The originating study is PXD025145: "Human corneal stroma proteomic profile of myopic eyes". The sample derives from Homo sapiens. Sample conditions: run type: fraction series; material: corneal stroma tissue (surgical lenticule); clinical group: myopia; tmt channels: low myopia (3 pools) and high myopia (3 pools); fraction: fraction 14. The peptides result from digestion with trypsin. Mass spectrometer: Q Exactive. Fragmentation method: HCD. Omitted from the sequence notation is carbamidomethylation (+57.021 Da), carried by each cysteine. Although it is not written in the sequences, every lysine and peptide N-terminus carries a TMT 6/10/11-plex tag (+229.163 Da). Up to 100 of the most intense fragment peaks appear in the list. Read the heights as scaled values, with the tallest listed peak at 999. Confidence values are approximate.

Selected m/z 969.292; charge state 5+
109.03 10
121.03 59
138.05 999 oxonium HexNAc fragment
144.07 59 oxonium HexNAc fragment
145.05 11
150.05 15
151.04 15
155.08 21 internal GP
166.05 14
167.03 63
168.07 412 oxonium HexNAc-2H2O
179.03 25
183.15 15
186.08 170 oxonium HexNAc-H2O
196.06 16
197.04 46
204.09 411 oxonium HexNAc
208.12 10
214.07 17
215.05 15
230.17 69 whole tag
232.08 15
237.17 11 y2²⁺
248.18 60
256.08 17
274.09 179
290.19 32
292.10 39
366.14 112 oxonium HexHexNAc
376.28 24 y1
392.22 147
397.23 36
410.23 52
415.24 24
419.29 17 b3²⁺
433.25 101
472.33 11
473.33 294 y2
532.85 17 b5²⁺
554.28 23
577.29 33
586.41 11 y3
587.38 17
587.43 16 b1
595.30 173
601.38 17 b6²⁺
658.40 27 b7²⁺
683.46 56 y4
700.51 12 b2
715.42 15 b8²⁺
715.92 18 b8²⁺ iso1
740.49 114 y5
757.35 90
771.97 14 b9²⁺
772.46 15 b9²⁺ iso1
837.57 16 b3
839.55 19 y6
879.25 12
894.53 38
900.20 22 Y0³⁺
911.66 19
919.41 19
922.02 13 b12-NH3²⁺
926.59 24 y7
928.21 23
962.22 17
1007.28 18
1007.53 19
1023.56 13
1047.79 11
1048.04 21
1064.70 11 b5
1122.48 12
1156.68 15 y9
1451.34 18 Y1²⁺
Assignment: KLHINHNNLTESVGPLPK plus an N-glycan near 2143 Da; its composition is open, taking the precursor as the M+1 isotope peak (90%)
Observed mass: 4841.424 Da